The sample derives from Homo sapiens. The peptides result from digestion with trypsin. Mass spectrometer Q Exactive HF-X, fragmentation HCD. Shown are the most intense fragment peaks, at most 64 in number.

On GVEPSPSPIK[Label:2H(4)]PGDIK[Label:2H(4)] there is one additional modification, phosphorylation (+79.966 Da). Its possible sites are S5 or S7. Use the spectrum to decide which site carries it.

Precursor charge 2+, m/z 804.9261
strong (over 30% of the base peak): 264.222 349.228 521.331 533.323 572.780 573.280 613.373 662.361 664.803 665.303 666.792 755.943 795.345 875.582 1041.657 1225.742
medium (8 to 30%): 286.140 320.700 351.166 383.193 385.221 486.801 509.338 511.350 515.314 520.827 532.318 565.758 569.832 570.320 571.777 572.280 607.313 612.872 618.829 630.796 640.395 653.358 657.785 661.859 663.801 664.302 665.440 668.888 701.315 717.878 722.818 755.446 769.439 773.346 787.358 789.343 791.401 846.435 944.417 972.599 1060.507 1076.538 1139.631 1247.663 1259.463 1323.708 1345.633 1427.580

With the modification at S7, the peptide reads GVEPSPS[Phospho]PIK[Label:2H(4)]PGDIK[Label:2H(4)]. The site that agrees with y10²⁺ at 570.320 and y10 at 1139.631 is S7 and not S5.

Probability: 0.99
Ions assigned: 264.22 -> y2, 286.14 -> b3, 383.19 -> b4, 515.31 -> y5-H2O, 521.33 -> y10-H3PO4²⁺, 533.32 -> y5, 570.32 -> y10²⁺, 607.31 -> internal PS[Phospho]PIK[Label:2H(4)], 613.37 -> y12-H3PO4²⁺, 653.36 -> y12-H2O²⁺, 662.36 -> y12²⁺, 664.80 -> b13-NH3²⁺, 665.44 -> y6, 717.88 -> y13-H2O²⁺, 755.94 -> precursor-H3PO4²⁺, 846.44 -> b9-H3PO4, 875.58 -> y8, 944.42 -> b9, 1041.66 -> y10-H3PO4, 1076.54 -> b10, 1139.63 -> y10, 1225.74 -> y12-H3PO4, 1247.66 -> b13-H3PO4, 1323.71 -> y12, 1345.63 -> b13